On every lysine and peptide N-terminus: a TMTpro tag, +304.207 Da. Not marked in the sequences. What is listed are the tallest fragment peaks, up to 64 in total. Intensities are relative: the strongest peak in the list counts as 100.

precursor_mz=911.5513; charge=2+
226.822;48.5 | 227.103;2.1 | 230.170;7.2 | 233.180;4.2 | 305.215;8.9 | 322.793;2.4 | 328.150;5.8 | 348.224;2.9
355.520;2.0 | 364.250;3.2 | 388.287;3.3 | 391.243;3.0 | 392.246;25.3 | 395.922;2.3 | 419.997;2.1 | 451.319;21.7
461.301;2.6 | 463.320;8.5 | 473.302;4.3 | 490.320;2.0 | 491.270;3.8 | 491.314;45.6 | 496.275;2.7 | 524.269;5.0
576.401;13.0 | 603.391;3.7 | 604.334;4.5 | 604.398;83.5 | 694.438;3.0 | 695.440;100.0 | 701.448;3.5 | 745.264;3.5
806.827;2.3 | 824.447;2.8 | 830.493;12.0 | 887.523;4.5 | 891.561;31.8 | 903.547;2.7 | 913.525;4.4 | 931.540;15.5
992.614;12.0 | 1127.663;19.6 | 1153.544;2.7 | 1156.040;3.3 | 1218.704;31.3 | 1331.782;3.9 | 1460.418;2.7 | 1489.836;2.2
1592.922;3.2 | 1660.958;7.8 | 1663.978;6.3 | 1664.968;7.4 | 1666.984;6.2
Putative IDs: {"SVLPETPVPFK": "99%"}
PTMs: only the fixed ones | Calculated monoisotopic mass: 1821.0897 Da | Mass error: -0.9 ppm | Share of listed intensity explained: 75% | Cleavages seen: 8 of 10 | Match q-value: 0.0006 | Observed mass: 1821.088 Da | Peptide ends: one end was not made by the enzyme
Fragment ions:
y1 451.319
y3 695.440
y5 891.561
y6 992.614
y8 1218.704
y9 1331.782
b1 392.246
b2 491.314
b3 604.398
b4 701.448
b5 830.493
b6 931.540
b8 1127.663
b2-H2O 473.302
b6-H2O 913.525
a1 364.250
a2 463.320
a3 576.401
a6 903.547
internal PE 227.103
internal PET 328.150
internal PETPV 524.269
intact tag 305.215

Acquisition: Digestion enzyme: trypsin. Instrument: Orbitrap Fusion Lumos.